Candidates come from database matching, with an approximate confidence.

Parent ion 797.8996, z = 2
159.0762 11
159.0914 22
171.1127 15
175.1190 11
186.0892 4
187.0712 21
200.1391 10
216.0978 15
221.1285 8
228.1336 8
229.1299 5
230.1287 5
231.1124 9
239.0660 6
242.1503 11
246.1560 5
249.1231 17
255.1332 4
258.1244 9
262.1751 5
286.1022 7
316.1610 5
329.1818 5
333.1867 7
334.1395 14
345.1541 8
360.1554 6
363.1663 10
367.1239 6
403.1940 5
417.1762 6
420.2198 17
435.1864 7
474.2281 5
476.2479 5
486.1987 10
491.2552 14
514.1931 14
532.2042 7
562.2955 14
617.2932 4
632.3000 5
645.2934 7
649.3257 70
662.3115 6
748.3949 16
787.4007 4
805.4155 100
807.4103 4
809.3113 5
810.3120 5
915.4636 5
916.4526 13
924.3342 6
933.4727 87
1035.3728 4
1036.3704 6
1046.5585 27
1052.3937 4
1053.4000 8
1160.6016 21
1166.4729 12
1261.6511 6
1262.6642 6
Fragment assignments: 246.1560 is y2 +GR(+14.02), 333.1867 is y3 +S, 420.2198 is y4 +S, 491.2552 is y5 +A, 562.2955 is y6 +A, 649.3257 is y7 +S, 748.3949 is y8 +V, 805.4155 is y9 +G, 933.4727 is y10 +Q, 1046.5585 is y11 +L, 1160.6016 is y12 +N, 1261.6511 is y13 +T, 187.0712 is b2 +GE, 334.1395 is b3 +F, 435.1864 is b4 +T, 662.3115 is b6 +NL, 229.1299 is y2-NH3, 316.1610 is y3-NH3, 403.1940 is y4-NH3, 474.2281 is y5-NH3, 632.3000 is y7-NH3, 787.4007 is y9-H2O, 915.4636 is y10-H2O, 916.4526 is y10-NH3, 417.1762 is b4-H2O, 532.2042 is b5-NH3, 645.2934 is b6-NH3, 159.0762 is a2, 186.0892 is int. QG, 200.1391 is int. NL-CO, 216.0978 is int. TN, 221.1285 is int. FT-CO, 228.1336 is int. NL, 231.1124 is int. FT-H2O, 242.1503 is int. LQ, 249.1231 is int. FT, 329.1818 is int. TNL, 345.1541 is int. FTN-H2O, 363.1663 is int. FTN, 476.2479 is int. FTNL, 1262.6642 is y13 13C
Possible peptides:
1. GEFTNLQGVSAASSGR(+14.02), likely
Precursor neutral mass: 1593.785 Da

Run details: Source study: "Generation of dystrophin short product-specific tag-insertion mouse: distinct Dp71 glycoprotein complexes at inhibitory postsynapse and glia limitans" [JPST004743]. Sample species: Mus musculus. Protease used: trypsin. Precursors were fragmented using HCD; instrument: Q Exactive.